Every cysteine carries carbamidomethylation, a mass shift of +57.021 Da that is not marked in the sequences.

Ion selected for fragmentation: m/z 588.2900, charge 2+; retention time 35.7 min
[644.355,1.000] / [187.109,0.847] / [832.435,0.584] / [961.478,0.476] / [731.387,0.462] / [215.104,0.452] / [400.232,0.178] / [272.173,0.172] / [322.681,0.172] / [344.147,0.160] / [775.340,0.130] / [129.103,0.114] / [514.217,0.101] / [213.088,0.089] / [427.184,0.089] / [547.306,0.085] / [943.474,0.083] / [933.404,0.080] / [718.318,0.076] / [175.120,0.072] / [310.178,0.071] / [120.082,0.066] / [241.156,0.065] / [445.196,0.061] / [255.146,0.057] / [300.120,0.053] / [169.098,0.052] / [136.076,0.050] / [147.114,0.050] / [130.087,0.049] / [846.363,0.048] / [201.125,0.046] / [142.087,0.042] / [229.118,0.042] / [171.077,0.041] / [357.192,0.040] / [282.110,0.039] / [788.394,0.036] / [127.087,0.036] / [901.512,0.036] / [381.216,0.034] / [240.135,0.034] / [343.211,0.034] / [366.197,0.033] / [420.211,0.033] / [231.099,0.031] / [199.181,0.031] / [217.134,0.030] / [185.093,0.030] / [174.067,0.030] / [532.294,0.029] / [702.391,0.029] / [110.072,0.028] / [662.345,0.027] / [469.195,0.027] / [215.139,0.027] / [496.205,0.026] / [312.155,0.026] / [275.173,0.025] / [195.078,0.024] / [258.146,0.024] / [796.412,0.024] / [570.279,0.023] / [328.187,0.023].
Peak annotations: 175.120 (y1), 272.173 (y2), 343.211 (y3), 400.232 (y4), 547.306 (y5), 644.355 (y6), 322.681 (y6++), 731.387 (y7), 366.197 (y7++), 832.435 (y8), 961.478 (y9), 215.104 (b2), 344.147 (b3), 445.196 (b4), 255.146 (y2-NH3), 357.192 (y7-H2O++), 943.474 (y9-H2O), 427.184 (b4-H2O), 514.217 (b5-H2O), 187.109 (a2), 169.098 (internal-AP), 185.093 (internal-SP), 201.125 (internal-VE-CO), 213.088 (internal-ET-H2O), 229.118 (internal-VE), 231.099 (internal-ET), 120.082 (imm F)
Suggested sequence: DVETSPFGAPR
Conf.: 99%
Modifications: none
Elemental formula: C51H78N14O18
Theoretical neutral mass: 1174.5619 Da
Protein match: NBPF family member NBPF3 (NBPF3, Q9H094)
Precursor neutral mass: 1174.565 Da

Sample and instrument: The sample originates from Homo sapiens. For these spectra the fragmentation method was HCD.